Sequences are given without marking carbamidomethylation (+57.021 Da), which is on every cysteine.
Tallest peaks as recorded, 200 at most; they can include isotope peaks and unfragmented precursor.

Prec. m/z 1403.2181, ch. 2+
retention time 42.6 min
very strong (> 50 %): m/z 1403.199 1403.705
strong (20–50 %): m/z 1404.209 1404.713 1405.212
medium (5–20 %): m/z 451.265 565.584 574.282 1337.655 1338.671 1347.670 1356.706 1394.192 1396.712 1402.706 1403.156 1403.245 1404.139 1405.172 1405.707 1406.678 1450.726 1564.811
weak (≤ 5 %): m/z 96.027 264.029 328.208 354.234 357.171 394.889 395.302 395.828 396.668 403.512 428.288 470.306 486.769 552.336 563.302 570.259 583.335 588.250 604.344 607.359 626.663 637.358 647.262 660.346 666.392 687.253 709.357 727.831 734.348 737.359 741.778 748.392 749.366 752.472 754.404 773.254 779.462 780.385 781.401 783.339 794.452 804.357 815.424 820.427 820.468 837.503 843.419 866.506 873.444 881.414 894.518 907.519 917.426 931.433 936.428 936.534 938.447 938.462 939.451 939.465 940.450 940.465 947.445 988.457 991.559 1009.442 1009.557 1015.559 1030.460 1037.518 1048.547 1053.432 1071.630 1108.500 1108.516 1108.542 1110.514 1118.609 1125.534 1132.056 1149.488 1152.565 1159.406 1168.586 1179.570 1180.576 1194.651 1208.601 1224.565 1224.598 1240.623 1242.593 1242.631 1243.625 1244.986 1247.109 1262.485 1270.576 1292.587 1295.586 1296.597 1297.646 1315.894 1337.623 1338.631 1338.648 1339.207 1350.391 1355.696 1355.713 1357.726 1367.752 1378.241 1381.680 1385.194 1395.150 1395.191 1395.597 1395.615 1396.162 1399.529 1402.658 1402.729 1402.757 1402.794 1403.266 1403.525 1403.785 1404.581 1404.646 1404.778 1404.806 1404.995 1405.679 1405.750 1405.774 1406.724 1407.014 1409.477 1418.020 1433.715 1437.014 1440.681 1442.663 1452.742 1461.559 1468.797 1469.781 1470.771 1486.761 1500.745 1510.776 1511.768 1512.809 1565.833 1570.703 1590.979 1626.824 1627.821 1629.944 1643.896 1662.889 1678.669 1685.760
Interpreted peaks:
1337.655,y11
451.265,y3
1450.726,y12
1394.192,precursor-H2O(2+)
1242.631,b12
938.462,y8
709.357,y5
1468.797,b14
637.358,b7-H2O
780.385,y6
1355.696,b13
1224.598,b12-H2O
1433.715,y12-NH3
1338.648,y11 isotope
1125.534,b11-H2O
1037.518,y9
939.465,y8 isotope
815.424,b8
1243.625,b12 isotope
1662.889,y14
Candidates:
  NVLLSAGCDNVVLIWNVGTAEELYR, probability 0.90
Modifications: only the fixed ones
Matched intensity: 9%
Bonds covered: 10 of 24
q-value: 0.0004
Source protein: Coronin-1B (Coro1b, Q9WUM3)
Location: 146-170
Taxon: Mus musculus
Observed mass: 2804.422 Da

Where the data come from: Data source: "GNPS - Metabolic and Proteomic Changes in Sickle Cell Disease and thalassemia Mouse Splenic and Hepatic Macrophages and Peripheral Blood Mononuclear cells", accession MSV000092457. The biological material was derived from Mus musculus. Sample conditions: material: spleen macrophages; health: beta-thalassemia; genotype: Hbbth3/+ (heterozygous beta1/beta2 globin deletion). Enzyme: trypsin. The peptides were measured on timsTOF Pro 2.